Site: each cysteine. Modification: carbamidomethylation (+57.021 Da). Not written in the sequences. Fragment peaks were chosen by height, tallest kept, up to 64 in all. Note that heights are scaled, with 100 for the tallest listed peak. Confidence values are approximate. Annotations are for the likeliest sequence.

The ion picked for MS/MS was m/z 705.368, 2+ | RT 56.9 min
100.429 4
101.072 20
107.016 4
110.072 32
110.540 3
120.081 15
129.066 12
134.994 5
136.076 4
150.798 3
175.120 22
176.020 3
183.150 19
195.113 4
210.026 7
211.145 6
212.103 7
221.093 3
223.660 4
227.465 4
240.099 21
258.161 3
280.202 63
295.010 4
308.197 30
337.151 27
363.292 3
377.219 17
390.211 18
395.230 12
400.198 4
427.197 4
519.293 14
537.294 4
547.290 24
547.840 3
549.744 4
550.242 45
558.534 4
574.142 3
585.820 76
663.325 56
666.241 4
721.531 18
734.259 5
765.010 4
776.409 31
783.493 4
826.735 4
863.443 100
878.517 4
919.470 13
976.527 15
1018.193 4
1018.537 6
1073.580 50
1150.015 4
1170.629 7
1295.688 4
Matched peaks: immonium Q 101.07; y1+ 175.12; internal PI-CO 183.15; internal PP 195.11; internal PI 211.15; a2+ 212.10; b2+ 240.10; internal PPI 308.20; b3+ 337.15; y3+ 390.21; internal PPIS 395.23; a5+ 519.29; y9++ 537.29; b5+ 547.29; y4+ 550.24; y10++ 585.82; y5+ 663.33; y6+ 776.41; y7+ 863.44; y8+ 976.53; y9+ 1073.58; y10+ 1170.63
Candidate sequences:
- (pyro)-QQPPISLICSQR	99%
Matched intensity: 68% | Cleavages seen: 9 of 11 | Order not shown by the fragments: Q1-Q2, S10-Q11

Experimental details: Biological source: Homo sapiens. The sample: strain: U2OS; material: cells; method: Q Exactive HF; fraction: F3. Digest: trypsin. Precursor fragmentation: HCD.